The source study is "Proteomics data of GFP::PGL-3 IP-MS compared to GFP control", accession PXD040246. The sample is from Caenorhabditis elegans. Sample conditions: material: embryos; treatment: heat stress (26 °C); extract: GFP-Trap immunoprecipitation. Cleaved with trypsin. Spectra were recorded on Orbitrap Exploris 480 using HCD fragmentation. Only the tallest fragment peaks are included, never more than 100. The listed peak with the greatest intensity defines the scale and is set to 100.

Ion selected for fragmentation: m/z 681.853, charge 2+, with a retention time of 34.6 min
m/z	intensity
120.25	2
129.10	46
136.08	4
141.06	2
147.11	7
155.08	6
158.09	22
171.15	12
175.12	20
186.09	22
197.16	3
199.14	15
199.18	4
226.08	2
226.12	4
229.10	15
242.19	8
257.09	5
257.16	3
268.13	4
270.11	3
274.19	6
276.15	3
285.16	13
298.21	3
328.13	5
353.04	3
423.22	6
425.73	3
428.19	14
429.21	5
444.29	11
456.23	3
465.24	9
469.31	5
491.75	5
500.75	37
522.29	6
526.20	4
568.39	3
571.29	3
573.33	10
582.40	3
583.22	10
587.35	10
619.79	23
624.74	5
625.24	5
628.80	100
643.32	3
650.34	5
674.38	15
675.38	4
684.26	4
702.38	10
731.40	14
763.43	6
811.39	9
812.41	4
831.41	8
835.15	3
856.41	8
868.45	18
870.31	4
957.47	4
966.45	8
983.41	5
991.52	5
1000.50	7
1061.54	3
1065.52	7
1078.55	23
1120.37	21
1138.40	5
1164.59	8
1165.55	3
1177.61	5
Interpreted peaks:
129.10 → y1-H2O
147.11 → y1
158.09 → a2
186.09 → b2
257.16 → a3
268.13 → b3-NH3
276.15 → y2
285.16 → b3
423.22 → y3
522.29 → y4
650.34 → y5
763.43 → y6
991.52 → y8
1078.55 → y9
1177.61 → y10
Peptide: NAVSNNIQVFEK
Chance of being right: 0.99
Lower-ranked matches: nothing close
Chemical formula: C59H95N17O20
Intensity explained: 24%
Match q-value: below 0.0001
Order not shown by the fragments: N1-A2